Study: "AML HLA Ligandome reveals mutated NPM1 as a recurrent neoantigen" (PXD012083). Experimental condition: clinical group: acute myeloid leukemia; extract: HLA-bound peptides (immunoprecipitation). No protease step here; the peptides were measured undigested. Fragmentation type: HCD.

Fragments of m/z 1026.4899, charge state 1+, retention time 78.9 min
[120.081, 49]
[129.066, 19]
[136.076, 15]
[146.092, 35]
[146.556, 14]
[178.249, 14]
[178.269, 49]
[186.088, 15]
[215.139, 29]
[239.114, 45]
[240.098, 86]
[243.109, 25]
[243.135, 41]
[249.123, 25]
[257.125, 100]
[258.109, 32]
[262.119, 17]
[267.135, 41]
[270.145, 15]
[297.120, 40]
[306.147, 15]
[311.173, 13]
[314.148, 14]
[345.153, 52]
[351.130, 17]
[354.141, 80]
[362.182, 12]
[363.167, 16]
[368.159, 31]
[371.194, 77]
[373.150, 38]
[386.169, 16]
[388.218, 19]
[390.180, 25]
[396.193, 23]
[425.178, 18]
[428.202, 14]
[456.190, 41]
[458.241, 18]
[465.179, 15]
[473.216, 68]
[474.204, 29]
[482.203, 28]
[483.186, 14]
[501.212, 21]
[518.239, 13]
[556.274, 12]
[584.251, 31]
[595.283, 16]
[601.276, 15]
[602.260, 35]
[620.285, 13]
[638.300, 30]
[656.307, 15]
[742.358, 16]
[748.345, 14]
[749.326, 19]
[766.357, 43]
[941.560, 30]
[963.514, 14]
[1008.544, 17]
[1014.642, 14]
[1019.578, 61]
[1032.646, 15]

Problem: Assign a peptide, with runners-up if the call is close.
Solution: {"IEQQGGFTF": "very strong"}

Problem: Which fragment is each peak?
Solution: 267.135: y2 +TF, 656.307: y6, 243.135: b2 +IE, 371.194: b3 +Q, 556.274: b5 +QG, 249.123: y2-H2O, 396.193: y3-H2O, 638.300: y6-H2O, 766.357: y7-H2O, 595.283: b6-H2O, 742.358: b7-H2O, 215.139: a2, 120.081: immonium F

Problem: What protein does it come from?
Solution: Importin-8 (IPO8, O15397), residues 1011 to 1019.

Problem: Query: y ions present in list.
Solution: y2 and y6.

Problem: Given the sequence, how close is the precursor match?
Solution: Calculation gives m/z 1026.4891, hence an error of +0.8 ppm.

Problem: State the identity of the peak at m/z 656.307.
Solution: m/z 656.307 represents y6, namely the last 6 residues (QGGFTF), charge 1+.